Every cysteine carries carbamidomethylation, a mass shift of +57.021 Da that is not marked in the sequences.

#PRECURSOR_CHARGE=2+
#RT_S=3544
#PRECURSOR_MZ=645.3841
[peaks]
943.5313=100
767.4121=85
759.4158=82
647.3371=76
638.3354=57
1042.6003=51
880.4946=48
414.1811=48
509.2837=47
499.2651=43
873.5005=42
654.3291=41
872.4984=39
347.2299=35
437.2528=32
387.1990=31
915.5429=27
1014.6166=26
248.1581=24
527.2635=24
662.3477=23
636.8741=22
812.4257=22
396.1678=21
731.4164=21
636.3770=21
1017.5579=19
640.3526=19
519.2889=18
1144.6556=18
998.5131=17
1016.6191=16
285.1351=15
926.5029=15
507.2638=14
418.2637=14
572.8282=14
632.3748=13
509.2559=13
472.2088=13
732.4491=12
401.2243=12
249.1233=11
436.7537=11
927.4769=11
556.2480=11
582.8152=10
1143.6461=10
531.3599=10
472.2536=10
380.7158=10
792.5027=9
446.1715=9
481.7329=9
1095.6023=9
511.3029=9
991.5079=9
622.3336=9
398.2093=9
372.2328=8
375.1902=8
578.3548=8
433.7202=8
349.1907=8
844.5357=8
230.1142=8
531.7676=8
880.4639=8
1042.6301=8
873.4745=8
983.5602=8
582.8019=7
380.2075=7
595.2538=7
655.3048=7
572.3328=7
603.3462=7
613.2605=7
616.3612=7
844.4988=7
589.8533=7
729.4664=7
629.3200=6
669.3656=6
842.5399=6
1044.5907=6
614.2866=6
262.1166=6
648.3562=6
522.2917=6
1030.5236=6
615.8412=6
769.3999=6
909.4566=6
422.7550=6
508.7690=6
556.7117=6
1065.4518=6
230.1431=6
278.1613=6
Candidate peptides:
- RLNDFLLAVTK | near certain, 98%
Precursor mass error: +2.6 ppm
Explained intensity: 33%
Precursor neutral mass: 1288.754 Da
Annotated peaks: {"248.1581": "y2 +TK", "347.2299": "y3 +V", "418.2637": "y4 +A", "531.3599": "y5 +L", "499.2651": "b4", "759.4158": "b6 +FL", "380.2075": "b6²⁺", "872.4984": "b7 +L", "436.7537": "b7²⁺", "943.5313": "b8 +A", "1042.6003": "b9 +V", "1143.6461": "b10 +T", "572.3328": "b10²⁺", "926.5029": "b8-NH3", "731.4164": "a6", "844.4988": "a7", "915.5429": "a8", "636.3770": "precursor-H2O²⁺", "636.8741": "precursor-NH3²⁺", "873.5005": "b7+i"}

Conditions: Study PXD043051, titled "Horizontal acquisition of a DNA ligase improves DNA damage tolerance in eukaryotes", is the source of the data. Derived from Adineta vaga. Recorded for this sample: material: whole animal soluble protein extract. Digestion was done with trypsin. MS/MS acquired on timsTOF Pro.